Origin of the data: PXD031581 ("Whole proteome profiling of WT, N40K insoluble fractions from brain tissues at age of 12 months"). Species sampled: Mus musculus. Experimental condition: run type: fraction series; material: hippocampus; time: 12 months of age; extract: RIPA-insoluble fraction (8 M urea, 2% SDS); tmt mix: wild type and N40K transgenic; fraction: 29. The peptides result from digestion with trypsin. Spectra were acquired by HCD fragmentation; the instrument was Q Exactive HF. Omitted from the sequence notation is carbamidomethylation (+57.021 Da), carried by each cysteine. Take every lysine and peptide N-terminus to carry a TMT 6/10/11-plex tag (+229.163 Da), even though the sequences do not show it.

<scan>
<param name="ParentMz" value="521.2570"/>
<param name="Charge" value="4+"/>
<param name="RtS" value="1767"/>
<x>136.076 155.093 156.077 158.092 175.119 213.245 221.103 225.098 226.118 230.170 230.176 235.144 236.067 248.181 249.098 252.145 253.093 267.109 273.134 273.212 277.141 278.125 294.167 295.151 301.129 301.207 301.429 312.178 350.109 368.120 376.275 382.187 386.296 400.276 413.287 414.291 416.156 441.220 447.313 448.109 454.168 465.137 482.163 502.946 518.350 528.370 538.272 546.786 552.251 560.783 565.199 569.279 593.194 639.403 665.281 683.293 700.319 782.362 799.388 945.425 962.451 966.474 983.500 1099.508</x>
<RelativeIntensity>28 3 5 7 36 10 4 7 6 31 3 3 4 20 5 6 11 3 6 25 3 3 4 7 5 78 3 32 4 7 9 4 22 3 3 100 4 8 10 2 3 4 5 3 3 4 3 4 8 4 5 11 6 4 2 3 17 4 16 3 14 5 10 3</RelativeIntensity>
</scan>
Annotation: 175.119 is y(1) +R | 312.178 is y(2) +H | 441.220 is y(3) +E | 569.279 is y(4) +Q | 700.319 is y(5) +M | 799.388 is y(6) +V | 962.451 is y(7) +Y | 1099.508 is y(8) +H | 665.281 is y(10)++ +DD | 301.207 is b(1) +A | 414.291 is b(2) +L | 639.403 is b(4) +PQ | 983.500 is b(7) +NDD | 560.783 is b(8)++ +H | 158.092 is y(1)-NH3 | 294.167 is y(2)-H2O | 295.151 is y(2)-NH3 | 552.251 is y(4)-NH3 | 683.293 is y(5)-NH3 | 782.362 is y(6)-NH3 | 945.425 is y(7)-NH3 | 966.474 is b(7)-NH3 | 273.212 is a(1) | 386.296 is a(2) | 225.098 is internal-DH-CO | 226.118 is internal-PQ | 249.098 is internal-EH-H2O | 253.093 is internal-DH | 267.109 is internal-EH | 273.134 is internal-HY-CO | 301.129 is internal-HY | 368.120 is internal-DDH | 416.156 is internal-DHY | 482.163 is internal-NDDH | 136.076 is immonium Y | 230.170 is tag ion
Best match: ALPQNDDHYVMQEHR
Confidence in the match: 99%
PTMs: only the fixed ones; Monoisotopic mass: 2080.9952 Da; Precursor error: +1.8 ppm; Share of listed intensity explained: 80%; Protein match: Activated CDC42 kinase 1 (Tnk2, O54967); Species: Mus musculus; Order not shown by the fragments: P3-Q4